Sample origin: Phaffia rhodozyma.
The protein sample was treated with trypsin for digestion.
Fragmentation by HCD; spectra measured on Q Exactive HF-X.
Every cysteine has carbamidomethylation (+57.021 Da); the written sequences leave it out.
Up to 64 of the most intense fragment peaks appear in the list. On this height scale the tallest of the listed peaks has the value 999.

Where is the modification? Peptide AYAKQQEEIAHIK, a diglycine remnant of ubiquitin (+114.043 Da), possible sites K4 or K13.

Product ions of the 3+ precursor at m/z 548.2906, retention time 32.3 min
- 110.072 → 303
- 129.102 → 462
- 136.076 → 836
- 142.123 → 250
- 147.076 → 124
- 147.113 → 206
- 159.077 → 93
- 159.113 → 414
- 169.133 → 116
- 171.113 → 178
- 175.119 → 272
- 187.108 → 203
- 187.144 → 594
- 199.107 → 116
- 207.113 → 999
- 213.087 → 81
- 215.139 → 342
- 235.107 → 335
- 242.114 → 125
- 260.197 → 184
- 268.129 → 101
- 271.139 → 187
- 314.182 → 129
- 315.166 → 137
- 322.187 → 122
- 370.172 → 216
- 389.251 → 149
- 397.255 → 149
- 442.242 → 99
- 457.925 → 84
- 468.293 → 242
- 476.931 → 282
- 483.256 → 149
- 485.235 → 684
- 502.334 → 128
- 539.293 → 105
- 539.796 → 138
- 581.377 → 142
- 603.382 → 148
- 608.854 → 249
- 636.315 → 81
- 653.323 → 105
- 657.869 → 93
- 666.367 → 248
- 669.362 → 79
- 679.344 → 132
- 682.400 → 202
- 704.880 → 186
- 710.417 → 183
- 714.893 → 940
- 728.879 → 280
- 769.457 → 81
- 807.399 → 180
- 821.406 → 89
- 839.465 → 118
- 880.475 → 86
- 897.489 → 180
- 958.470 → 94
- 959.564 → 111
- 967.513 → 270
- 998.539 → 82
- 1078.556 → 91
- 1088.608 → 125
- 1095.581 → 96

Localized to K4: AYAK[GG]QQEEIAHIK. Supporting ion data: y1 at 147.113, y4 at 468.293 and y8 at 967.513. Fit: K4, not K13.

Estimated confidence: high
Assignments: imm H = 110.072, y1-H2O = 129.102, imm Y = 136.076, y1 = 147.113, a2 = 207.113, b2 = 235.107, y2 = 260.197, int. IAH = 322.187, y3 = 397.255, int. AK[GG]Q = 442.242, y4 = 468.293, y9-H2O^2+ = 539.293, y9-H2O^2+ M+1 = 539.796, y5 = 581.377, y10^2+ = 669.362, y11^2+ = 704.880, y6 = 710.417, y7 = 839.465, y8 = 967.513, y9-NH3 = 1078.556, y9 = 1095.581